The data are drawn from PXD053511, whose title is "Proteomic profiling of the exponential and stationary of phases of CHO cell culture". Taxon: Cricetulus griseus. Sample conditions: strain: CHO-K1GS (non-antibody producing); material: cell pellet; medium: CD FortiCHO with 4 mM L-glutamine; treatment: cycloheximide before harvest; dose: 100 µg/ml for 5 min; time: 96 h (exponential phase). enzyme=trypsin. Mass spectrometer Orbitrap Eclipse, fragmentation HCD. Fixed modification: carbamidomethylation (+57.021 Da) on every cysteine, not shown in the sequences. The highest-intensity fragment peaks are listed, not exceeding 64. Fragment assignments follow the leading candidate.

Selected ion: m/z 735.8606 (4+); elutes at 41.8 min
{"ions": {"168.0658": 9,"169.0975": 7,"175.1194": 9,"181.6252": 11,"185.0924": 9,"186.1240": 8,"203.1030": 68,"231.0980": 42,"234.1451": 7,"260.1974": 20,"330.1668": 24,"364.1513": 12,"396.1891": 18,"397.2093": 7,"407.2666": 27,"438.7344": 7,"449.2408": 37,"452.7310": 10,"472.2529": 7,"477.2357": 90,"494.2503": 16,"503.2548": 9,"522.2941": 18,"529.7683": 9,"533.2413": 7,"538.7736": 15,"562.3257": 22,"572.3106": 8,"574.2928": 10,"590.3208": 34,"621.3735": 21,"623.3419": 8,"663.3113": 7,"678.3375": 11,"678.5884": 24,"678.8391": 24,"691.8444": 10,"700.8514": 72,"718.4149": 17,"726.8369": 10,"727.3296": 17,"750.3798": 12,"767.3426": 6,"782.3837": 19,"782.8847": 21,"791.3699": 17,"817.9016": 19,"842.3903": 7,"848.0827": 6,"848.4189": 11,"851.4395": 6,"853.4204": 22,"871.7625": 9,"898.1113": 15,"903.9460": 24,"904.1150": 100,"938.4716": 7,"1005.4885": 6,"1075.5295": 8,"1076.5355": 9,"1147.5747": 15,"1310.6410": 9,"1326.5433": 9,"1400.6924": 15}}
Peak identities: 234.1451 = y2+ +SK, 472.2529 = y4+ +TH, 851.4395 = y7+ +HLE, 938.4716 = y8+ +S, 1075.5295 = y9+ +H, 1400.6924 = y12+ +PVE, 700.8514 = y12++, 782.3837 = y13++ +Y, 817.9016 = y14++ +A, 853.4204 = y15++ +A, 903.9460 = y16++ +T, 848.0827 = y22+++, 871.7625 = y23+++ +A, 904.1150 = y24+++ +P, 678.3375 = y24++++, 231.0980 = b2+ +TE, 691.8444 = y12-H2O++, 203.1030 = a2+, 397.2093 = int. PALD, 663.3113 = int. PALDHE, 678.5884 = y24++++ isotope, 678.8391 = y24++++ 2nd isotope, 782.8847 = y13++ isotope, 848.4189 = y22+++ isotope, 1076.5355 = y9+ isotope
Leading candidate: TEPALDHEQITAAYPVEHSHLETHSK
Est. probability: 99%
Chemical formula: C128H194N36O44
Calculated monoisotopic mass: 2939.4050 Da
Error: +2.8 ppm
Explained intensity: 47%
Bond coverage: 13 of 25
Stretches of unproven order: T1-E2, L5-I10, P15-E17, H20-E22, T23-H24, S25-K26